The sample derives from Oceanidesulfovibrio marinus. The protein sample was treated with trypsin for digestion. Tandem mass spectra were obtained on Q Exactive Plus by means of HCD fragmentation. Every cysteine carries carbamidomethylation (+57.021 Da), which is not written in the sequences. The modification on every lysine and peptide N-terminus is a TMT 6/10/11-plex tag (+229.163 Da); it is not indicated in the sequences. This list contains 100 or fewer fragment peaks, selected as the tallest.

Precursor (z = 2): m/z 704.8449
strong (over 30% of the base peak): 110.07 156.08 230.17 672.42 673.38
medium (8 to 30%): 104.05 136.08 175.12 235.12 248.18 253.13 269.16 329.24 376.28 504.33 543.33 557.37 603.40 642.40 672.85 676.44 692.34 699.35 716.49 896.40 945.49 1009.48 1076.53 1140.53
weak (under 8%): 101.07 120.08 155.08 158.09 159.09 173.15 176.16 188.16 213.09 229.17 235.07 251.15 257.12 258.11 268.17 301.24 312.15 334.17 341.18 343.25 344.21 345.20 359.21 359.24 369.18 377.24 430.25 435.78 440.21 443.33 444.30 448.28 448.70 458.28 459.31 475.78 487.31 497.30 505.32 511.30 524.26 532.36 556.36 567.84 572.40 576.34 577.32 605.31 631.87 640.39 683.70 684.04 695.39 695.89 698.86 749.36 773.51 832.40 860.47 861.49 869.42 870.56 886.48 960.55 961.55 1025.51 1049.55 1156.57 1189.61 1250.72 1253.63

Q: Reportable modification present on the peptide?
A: Nope.

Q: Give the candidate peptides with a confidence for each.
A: EFAEYVGMPH [95%]

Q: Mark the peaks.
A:
y1 156.08
y2 253.13
b1 359.21
b3 577.32
b5 869.42
b7 1025.51
y2-H2O 235.12
Imm-M 104.05
Imm-H 110.07
Imm-F 120.08
Imm-Y 136.08
intact tag 230.17